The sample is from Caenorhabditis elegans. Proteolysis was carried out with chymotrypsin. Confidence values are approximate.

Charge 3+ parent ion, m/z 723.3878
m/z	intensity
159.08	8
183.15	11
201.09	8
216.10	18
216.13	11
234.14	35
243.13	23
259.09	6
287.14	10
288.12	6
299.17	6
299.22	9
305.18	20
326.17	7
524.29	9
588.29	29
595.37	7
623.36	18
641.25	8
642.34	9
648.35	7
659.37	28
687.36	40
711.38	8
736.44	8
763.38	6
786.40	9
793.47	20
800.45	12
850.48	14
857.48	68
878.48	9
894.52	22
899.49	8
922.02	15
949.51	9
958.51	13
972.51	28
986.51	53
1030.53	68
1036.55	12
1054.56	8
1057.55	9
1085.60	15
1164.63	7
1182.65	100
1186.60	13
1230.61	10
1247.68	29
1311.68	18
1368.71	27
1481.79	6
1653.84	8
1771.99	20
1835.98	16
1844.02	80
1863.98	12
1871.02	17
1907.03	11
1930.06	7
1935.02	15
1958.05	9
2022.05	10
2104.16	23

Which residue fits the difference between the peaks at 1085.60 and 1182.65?
The interval measures 97.05 and matches proline (P), residue mass 97.05.

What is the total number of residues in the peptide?
Length: 20 residues.

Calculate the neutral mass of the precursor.
(m/z − 1.00728) × 3 = 2167.142 Da.

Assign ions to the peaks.
1182.65  y11
986.51  b9
687.36  b6
234.14  y2
1247.68  b12-CH4SO
588.29  b5
659.37  a6
972.51  y9
1368.71  y13
305.18  y3
793.47  b8-CH4SO
623.36  b6-CH4SO
1311.68  b12
1871.02  b18-CH4SO
1835.98  a17
1085.60  y10
1935.02  b18
958.51  a9
800.45  b7
1863.98  b17
1907.03  a18
216.13  y2-H2O
2022.05  b19
1958.05  b19-CH4SO
299.22  a3
524.29  b5-CH4SO
1653.84  b15
736.44  b7-CH4SO
159.08  int. AS
326.17  int. PID
1164.63  y11-H2O
1481.79  y14

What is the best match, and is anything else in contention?
* GRIM(ox)NVIGEPIDERGPIASK (0.99)